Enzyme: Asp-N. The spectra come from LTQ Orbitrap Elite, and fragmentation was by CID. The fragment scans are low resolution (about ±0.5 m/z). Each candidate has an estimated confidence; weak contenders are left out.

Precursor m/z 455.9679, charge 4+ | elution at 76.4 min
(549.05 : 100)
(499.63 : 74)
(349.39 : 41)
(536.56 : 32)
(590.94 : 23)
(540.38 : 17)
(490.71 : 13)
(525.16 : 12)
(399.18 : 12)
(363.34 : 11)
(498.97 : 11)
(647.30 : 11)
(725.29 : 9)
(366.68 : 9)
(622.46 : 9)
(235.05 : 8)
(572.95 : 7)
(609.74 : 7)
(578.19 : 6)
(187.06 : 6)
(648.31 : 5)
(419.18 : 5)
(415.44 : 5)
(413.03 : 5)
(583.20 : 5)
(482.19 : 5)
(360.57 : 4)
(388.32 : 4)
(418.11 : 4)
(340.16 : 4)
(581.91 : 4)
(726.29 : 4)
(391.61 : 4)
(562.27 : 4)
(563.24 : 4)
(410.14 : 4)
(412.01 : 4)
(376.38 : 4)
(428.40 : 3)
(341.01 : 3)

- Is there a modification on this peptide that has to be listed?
  No, nothing to report.

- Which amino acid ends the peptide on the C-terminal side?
  F (phenylalanine).

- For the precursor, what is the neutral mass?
  The neutral mass is 1819.842 Da, from (m/z − 1.00728) × 4.

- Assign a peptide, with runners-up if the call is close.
  DVHEPFVYNHFRNF
Probability: 99%

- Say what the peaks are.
  583.20,y(4)
499.63,y(7)^2+
549.05,y(8)^2+
622.46,y(9)^2+
536.56,y(12)^3+
578.19,b(5)
725.29,b(6)
363.34,b(6)^2+
419.18,y(3)-17
187.06,a(2)
490.71,y(11)^3+ or y(7)-17^2+
726.29,b(6) isotope

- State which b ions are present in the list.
  b5 and b6.

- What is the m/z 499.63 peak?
  The peak at m/z 499.63 is y(7)^2+: the last 7 residues (YNHFRNF), charge 2+.